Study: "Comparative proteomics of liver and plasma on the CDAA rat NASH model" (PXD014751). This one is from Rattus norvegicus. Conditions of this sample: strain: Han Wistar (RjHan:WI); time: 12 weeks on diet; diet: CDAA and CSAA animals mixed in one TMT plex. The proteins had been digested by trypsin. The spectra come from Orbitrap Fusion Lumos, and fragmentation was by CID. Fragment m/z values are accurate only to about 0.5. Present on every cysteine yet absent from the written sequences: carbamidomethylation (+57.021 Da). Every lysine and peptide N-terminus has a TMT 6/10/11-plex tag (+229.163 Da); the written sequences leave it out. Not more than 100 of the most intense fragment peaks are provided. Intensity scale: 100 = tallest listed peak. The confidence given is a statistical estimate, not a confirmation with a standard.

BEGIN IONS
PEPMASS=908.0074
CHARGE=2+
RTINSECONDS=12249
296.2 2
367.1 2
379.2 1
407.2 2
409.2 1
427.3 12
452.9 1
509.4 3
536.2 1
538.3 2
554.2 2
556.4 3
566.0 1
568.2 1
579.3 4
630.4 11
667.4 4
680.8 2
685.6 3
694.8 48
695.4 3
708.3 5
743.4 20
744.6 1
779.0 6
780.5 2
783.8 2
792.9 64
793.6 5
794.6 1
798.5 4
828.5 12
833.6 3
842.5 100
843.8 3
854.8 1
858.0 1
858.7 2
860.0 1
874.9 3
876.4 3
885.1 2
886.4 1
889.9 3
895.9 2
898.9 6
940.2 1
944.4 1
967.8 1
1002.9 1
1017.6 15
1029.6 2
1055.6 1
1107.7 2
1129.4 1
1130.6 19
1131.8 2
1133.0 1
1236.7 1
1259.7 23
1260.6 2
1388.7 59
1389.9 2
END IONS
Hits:
1) HPDEPVLLEEPVVL [99%]
Calculated monoisotopic mass: 1814.0029 Da; Error: -1.4 ppm; Cleavages seen: 10 of 13; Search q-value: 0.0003; Species: Rattus norvegicus; Observed mass: 1814.000 Da; Termini: one end was not made by the enzyme; Order not fixed by the main ion series: P2-D3, P5-L7
Peak identities:
- y4, 427.3
- y5 +E, 556.4
- y7 +LE, 798.5
- y10 +PVL, 1107.7
- b1 +H, 367.1
- b3 +PD, 579.3
- b4 +E, 708.3
- b7 +PVL, 1017.6
- b7(2+), 509.4
- b8 +L, 1130.6
- b9 +E, 1259.7
- b9(2+), 630.4
- b10 +E, 1388.7
- b10(2+), 694.8
- b11(2+) +P, 743.4
- b12(2+) +V, 792.9
- b13(2+) +V, 842.5
- y5-H2O, 538.3
- y6-H2O, 667.4
- a6, 876.4
- precursor-H2O(2+), 898.9
- b9 isotope, 1260.6
- b10 isotope, 1389.9